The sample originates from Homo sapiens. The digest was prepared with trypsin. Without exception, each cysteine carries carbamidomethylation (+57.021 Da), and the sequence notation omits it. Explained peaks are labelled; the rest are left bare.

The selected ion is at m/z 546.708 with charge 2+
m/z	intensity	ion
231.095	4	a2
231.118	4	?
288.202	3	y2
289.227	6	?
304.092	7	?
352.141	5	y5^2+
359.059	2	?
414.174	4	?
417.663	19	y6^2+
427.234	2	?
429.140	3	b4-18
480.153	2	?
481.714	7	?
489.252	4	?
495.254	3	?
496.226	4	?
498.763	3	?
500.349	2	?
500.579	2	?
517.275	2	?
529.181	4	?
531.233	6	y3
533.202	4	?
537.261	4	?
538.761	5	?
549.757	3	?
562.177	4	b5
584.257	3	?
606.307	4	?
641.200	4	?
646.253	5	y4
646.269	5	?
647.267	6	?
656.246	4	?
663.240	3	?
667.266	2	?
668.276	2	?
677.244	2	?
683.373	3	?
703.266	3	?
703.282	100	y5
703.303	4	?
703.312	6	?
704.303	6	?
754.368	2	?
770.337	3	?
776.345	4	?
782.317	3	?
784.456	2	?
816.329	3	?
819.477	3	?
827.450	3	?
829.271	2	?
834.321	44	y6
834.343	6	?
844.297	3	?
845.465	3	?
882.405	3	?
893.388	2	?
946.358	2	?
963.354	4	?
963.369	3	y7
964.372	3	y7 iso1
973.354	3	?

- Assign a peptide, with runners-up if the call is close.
  #1 EEMGDY(ph)IR [99%]

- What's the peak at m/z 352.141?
  The ion y5^2+ accounts for m/z 352.141: the last 5 residues (GDYIR), charge 2+.